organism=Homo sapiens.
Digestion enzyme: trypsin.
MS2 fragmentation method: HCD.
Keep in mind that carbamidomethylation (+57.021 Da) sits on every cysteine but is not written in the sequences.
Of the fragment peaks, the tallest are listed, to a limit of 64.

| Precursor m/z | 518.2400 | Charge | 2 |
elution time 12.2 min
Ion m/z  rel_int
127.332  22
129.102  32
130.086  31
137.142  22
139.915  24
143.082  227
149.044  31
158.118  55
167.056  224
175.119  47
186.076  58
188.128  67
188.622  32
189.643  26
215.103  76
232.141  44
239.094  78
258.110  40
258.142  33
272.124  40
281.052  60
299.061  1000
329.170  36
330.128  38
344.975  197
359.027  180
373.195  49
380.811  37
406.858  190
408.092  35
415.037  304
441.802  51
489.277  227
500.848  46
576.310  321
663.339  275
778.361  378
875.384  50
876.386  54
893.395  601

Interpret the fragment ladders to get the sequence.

From precursor m/z 518.2400 and charge 2+, the neutral mass comes to 1034.465 Da.

The y-ion series, read from the C-terminus, with a start of 19.018 (water plus a proton):
y1 175.119: +156.101 = R
y2 232.141: +57.022 = G
y? 489.277: +257.136 = maybe A + W, or E + K, or R + T; order not shown
y? 576.310: +87.033 = S
y? 663.339: +87.029 = S
y? 778.361: +115.022 = D
y? 893.395: +115.034 = D
The whole peptide (MH+) lies 142.08 above the last y ion, matching maybe A + A

b ions read from the N-terminal end; the starting point is a proton (1.007):
b? 143.082: +142.075 = maybe A + A
b? 258.110: +115.028 = D

Reading, N- to C-terminus: [gap 142.075]DDSS[gap 257.136]GR (unresolved stretches are given as masses).

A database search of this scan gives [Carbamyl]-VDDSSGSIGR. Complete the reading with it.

[Carbamyl]-V weighs 142.074, for the gap of 142.075.
GSI weighs 257.138, for the gap of 257.136.
The peptide's calculated mass is 1034.463 Da.

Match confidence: 0.99
Fragment assignments: [(175.119, "y1 +R"), (232.141, "y2 +G"), (489.277, "y5 +GSI"), (576.310, "y6 +S"), (663.339, "y7 +S"), (778.361, "y8 +D"), (893.395, "y9 +D"), (143.082, "b1 +[Carbamyl]-V"), (258.110, "b2 +D"), (875.384, "y9-H2O"), (876.386, "y9-H2O M+1")]